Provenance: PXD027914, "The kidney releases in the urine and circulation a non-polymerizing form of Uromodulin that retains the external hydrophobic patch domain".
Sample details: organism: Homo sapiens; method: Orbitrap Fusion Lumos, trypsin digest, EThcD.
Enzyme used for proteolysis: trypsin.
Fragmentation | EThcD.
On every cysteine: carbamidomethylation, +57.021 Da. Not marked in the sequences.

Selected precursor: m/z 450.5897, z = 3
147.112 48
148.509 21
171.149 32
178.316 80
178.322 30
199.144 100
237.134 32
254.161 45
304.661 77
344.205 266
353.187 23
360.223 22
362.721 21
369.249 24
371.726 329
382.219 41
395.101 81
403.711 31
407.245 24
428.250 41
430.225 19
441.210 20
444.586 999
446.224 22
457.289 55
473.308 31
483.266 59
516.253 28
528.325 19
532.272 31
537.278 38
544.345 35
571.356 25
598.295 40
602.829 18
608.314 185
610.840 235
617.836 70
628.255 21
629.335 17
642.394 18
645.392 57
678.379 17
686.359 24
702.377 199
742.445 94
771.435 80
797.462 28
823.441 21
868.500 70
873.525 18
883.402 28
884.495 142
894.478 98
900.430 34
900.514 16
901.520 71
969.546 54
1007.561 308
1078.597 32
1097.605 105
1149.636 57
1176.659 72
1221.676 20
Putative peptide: VHQTAAPTAIAAAK (confidence 0.99)
Formula: C59H100N18O18
Calculated mass: 1348.7463 Da
Precursor error: +0.7 ppm
Bonds covered: 13 of 13
Order taken from the database: none
Explained peaks:
147.112 48 y1
148.509 21 n/a
171.149 32 n/a
178.316 80 n/a
178.322 30 n/a
199.144 100 n/a
237.134 32 b2
254.161 45 c2
304.661 77 b6++
344.205 266 z4
353.187 23 b7++
360.223 22 y4
362.721 21 y8-H2O++
369.249 24 n/a
371.726 329 y8++
382.219 41 c3
395.101 81 n/a
403.711 31 b8++
407.245 24 y9++
428.250 41 n/a
430.225 19 b9-H2O++
441.210 20 n/a
444.586 999 precursor-H2O+++
446.224 22 n/a
457.289 55 z5
473.308 31 y5
483.266 59 c4
516.253 28 n/a
528.325 19 z6
532.272 31 n/a
537.278 38 b5
544.345 35 y6
571.356 25 n/a
598.295 40 n/a
602.829 18 n/a
608.314 185 b6
610.840 235 c13++
617.836 70 z13++
628.255 21 n/a
629.335 17 n/a
642.394 18 n/a
645.392 57 y7
678.379 17 n/a
686.359 24 n/a
702.377 199 n/a
742.445 94 y8
771.435 80 n/a
797.462 28 z9
823.441 21 c8
868.500 70 z10
873.525 18 n/a
883.402 28 n/a
884.495 142 n/a
894.478 98 c9
900.430 34 n/a
900.514 16 n/a
901.520 71 n/a
969.546 54 z11
1007.561 308 c10
1078.597 32 c11
1097.605 105 z12
1149.636 57 c12
1176.659 72 n/a
1221.676 20 n/a